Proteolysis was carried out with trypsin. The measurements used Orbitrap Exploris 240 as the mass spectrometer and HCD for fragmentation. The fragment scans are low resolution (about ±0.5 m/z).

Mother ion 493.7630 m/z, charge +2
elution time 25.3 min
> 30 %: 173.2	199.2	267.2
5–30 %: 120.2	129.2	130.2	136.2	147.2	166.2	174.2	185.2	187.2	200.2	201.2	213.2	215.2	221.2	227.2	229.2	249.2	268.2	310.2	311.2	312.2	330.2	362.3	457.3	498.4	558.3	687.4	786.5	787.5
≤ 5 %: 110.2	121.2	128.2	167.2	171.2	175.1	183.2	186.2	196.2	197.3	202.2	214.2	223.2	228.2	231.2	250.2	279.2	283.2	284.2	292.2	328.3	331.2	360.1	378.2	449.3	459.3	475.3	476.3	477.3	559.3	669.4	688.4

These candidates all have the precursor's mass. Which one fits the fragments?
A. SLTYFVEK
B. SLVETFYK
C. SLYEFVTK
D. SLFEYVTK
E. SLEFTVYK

SLVETFYK, option B. b and y ions that find a matching peak: 3 for A, 8 for B, 4 for C, 4 for D and 6 for E.

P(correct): 99%
Marked peaks:
y1: 147.2
y2: 310.2
y3: 457.3
y4: 558.3
y5: 687.4
y6: 786.5
b2: 201.2
y1-H2O: 129.2
y2-H2O: 292.2
y5-H2O: 669.4
b2-H2O: 183.2
a2: 173.2
F immonium: 120.2
Y immonium: 136.2
y4 isotope: 559.3
y5 isotope: 688.4
y6 isotope: 787.5